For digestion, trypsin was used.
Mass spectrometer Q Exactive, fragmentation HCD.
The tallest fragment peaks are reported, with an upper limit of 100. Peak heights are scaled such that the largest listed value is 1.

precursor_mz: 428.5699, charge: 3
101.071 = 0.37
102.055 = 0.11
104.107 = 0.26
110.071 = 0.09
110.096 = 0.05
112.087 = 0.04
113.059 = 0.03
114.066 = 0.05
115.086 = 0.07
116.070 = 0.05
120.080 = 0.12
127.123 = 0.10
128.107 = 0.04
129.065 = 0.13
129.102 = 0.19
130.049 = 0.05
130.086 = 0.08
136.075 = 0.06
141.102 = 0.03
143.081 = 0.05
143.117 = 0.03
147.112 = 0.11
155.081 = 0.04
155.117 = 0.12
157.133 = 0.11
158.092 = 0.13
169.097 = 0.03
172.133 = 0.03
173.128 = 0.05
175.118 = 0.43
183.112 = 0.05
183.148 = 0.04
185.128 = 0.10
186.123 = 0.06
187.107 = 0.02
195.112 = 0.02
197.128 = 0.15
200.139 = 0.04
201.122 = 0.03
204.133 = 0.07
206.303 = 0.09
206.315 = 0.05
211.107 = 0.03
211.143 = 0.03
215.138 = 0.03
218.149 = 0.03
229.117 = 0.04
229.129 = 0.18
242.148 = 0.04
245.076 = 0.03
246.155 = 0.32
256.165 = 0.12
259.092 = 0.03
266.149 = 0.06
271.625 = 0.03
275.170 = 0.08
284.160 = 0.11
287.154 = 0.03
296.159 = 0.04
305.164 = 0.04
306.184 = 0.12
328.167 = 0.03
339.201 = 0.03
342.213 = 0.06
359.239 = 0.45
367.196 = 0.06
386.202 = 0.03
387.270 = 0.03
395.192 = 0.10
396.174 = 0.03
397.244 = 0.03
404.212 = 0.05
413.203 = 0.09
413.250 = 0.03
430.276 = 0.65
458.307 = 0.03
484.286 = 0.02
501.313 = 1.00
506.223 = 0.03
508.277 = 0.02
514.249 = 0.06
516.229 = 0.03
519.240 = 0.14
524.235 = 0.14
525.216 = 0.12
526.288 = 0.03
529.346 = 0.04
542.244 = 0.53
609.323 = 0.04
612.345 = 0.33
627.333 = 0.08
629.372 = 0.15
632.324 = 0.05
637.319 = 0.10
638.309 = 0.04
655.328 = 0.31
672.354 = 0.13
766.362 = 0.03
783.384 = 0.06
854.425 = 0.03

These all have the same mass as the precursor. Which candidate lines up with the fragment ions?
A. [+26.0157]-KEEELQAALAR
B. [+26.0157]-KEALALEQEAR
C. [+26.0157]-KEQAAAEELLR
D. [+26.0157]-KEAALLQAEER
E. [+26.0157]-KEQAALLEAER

Option A, [+26.0157]-KEEELQAALAR.

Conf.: 0.90
Matched peaks:
- immonium Q, 101.071
- immonium E, 102.055
- immonium R-NH3, 112.087
- AA-CO internal, 115.086
- a1+, 127.123
- AA internal, 143.081
- b1+, 155.117
- AL-CO internal, 157.133
- y1-NH3+, 158.092
- y1+, 175.118
- AL internal, 185.128
- y2-NH3+, 229.129
- LQ internal, 242.148
- y2+, 246.155
- a2+, 256.165
- EE internal, 259.092
- b2-H2O+, 266.149
- b4++, 271.625
- b2+, 284.160
- b5++, 328.167
- y3-NH3+, 342.213
- y3+, 359.239
- b3-H2O+, 395.192
- b3-NH3+, 396.174
- b3+, 413.203
- y4-NH3+, 413.250
- y4+, 430.276
- y5-NH3+, 484.286
- y5+, 501.313
- a4+, 514.249
- b4-H2O+, 524.235
- b4-NH3+, 525.216
- b4+, 542.244
- y6-NH3+, 612.345
- a5+, 627.333
- y6+, 629.372
- b5-H2O+, 637.319
- b5+, 655.328
- b6-NH3+, 766.362
- b6+, 783.384
- b7+, 854.425